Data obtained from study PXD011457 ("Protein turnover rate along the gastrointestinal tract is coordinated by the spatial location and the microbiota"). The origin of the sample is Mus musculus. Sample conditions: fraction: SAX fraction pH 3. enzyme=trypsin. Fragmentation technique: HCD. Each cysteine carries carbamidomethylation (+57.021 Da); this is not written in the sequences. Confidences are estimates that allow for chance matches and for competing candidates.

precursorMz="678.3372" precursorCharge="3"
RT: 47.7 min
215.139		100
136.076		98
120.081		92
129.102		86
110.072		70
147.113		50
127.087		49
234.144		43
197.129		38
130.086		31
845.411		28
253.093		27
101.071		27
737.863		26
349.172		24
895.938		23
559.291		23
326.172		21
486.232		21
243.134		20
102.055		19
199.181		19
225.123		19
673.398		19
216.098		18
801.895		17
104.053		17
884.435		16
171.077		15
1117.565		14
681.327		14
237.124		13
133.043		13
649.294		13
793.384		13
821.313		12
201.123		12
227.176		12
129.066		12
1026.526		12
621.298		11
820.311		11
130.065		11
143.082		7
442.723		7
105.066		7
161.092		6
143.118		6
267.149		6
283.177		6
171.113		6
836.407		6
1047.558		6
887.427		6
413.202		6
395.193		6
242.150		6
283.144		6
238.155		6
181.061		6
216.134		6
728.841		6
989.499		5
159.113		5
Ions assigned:
mz,ion
147.113,y_1 +K
234.144,y_2 +S
349.172,y_3 +D
486.232,y_4 +H
649.294,y_5 +Y
1117.565,y_9
559.291,y_9++
681.327,y_11++ +ED
737.863,y_12++ +L
801.895,y_13++ +Q
845.411,y_14++ +S
895.938,y_15++ +T
243.134,b_2 +EL
129.102,y_1-H2O
130.086,y_1-NH3
216.134,y_2-H2O
793.384,y_13-NH3++
836.407,y_14-H2O++
887.427,y_15-NH3++
225.123,b_2-H2O
326.172,b_3-H2O
413.202,b_4-H2O
102.055,a_1
215.139,a_2
216.098,int. SQ
242.150,int. QL
253.093,int. HD
101.071,immonium Q
110.072,immonium H
136.076,immonium Y
Possible sequences:
- ELTSQLEDARQLYHDSK (almost certain, 99%)
Calculated monoisotopic mass: 2031.9861 Da; Precursor mass error: +1.8 ppm; Bond coverage: 11 of 16; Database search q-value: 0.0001; Protein match: Golgb1 protein (Golgb1, B2RWW2); Taxon: Mus musculus; Order not fixed by the main ion series: E1-L2, E7-D8, A9-L12